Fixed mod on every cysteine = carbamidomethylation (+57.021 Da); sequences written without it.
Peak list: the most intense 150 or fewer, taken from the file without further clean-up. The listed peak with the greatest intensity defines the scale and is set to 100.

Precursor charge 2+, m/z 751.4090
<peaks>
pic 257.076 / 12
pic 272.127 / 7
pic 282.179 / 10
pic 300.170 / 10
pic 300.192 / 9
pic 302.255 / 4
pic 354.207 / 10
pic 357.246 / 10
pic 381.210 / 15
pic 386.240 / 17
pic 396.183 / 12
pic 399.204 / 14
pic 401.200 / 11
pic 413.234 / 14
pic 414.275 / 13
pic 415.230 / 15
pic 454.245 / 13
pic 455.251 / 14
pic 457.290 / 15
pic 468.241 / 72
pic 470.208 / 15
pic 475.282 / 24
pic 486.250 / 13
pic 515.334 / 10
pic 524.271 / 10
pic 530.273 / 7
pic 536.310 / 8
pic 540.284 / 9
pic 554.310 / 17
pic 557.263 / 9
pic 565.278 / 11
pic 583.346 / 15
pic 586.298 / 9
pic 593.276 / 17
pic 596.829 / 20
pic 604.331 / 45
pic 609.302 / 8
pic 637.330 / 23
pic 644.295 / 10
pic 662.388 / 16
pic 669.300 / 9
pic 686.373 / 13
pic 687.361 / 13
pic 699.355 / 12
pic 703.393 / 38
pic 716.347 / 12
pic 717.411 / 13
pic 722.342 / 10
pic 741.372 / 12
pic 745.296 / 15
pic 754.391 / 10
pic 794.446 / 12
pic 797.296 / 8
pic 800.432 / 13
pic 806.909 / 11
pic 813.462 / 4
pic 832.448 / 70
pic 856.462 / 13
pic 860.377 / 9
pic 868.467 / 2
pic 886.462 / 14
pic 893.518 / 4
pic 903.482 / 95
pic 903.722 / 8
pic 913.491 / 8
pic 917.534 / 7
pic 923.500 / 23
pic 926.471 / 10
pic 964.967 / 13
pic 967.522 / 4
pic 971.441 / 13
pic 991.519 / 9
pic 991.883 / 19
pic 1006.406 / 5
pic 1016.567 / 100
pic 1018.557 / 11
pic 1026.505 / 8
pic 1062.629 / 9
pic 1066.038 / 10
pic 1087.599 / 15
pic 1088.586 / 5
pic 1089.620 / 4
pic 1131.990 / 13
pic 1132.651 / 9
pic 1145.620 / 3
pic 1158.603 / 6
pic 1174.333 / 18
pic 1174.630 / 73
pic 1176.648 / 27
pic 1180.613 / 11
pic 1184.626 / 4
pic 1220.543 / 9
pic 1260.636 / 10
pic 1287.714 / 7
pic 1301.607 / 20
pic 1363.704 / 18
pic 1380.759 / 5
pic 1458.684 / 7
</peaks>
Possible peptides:
* DVLSALAEVEQLSK (confident)
Modified residues: none
Precursor error: -0.1 ppm
Bonds covered: 9 of 13
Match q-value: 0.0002
From protein: Laminin subunit beta-1 (Lamb1, P02469)
Residues: 1450-1463
Precursor neutral mass: 1500.803 Da
Order taken from the database: D1-V2, Q11-K14
Assignments: 300.192 is a_3; 468.241 is b_5-18; 475.282 is y_4; 486.250 is b_5; 604.331 is y_5; 686.373 is y_6-17; 703.393 is y_6; 832.448 is y_7; 886.462 is y_8-17; 903.482 is y_8; 1016.567 is y_9; 1087.599 is y_10; 1174.630 is y_11; 1287.714 is y_12

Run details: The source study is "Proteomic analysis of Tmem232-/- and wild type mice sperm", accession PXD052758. The sample was taken from Mus musculus. Experimental condition: material: sperm from caudal epididymis; time: 8 weeks old; multiplexed genotypes: Tmem232 knockout and wild type. Enzymatic digestion was performed using trypsin. Analysis was carried out on timsTOF Pro. Multiply charged fragments may be listed at their singly charged m/z, since the data were charge-deconvoluted.